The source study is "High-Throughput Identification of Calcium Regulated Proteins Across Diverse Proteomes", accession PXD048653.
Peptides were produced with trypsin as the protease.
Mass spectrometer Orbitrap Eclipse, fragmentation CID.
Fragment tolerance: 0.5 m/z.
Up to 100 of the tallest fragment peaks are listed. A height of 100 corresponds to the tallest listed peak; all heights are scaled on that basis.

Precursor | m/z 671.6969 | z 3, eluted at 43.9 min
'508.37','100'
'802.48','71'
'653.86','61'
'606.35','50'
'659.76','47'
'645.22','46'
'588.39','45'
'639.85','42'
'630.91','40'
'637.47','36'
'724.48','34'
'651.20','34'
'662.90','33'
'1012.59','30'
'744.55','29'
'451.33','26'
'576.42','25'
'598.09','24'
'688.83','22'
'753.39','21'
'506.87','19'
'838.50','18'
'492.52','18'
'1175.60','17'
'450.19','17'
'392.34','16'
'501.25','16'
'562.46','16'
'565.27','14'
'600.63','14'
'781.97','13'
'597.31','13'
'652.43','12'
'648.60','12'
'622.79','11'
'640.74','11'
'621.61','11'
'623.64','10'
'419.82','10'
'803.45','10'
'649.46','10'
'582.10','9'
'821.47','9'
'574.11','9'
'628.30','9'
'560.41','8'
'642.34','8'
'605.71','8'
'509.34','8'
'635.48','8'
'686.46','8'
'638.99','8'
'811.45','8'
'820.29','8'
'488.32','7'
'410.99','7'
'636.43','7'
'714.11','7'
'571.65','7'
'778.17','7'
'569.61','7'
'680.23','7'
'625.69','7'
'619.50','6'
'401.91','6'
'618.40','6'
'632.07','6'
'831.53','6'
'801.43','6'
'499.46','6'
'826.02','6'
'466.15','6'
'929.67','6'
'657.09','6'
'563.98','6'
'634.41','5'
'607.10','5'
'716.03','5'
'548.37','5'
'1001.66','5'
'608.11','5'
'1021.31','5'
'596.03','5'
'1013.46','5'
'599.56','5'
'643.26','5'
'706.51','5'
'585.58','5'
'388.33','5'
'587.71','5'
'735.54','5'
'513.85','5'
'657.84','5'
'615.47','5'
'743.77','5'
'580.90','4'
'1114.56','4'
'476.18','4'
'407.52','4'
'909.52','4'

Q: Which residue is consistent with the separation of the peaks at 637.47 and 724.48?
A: Gap: 87.01 | Match: serine (S) | Residue mass: 87.03

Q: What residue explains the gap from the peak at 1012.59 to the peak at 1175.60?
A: Observed difference: 163.01. Matching residue: tyrosine (Y). Residue mass: 163.06.

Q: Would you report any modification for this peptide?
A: Yes. Reportable: a TMTpro tag on the N-terminus and a TMTpro tag on K13.

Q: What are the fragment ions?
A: b1 (392.34), y5(2+) (419.82), b6(2+) (450.19), y1 (451.33), y6(2+) (501.25), b7(2+) (506.87), y2 (508.37), y2 iso1 (509.34), a3 (548.37), b3 (576.42), b8(2+) (588.39), y8(2+) (606.35), y3 (637.47), b9(2+) (645.22), b10(2+) (688.83), y4 (724.48), b11-H2O(2+) (744.55), b11(2+) (753.39), b12(2+) (781.97), b5 (802.48), b5 iso1 (803.45), y12(2+) (811.45), y5-NH3 (821.47), y5 (838.50), y6 (1001.66), b7 (1012.59), b7 iso1 (1013.46), y7 (1114.56), b8 (1175.60)

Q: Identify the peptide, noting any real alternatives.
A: (+304.21)-SPSPEPIYNSEGK(+304.21)
Estimated confidence: 0.99

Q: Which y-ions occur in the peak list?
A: y1, y2, y3, y4, y5, y6, y7, y8 and y12.

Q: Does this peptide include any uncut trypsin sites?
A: There are none.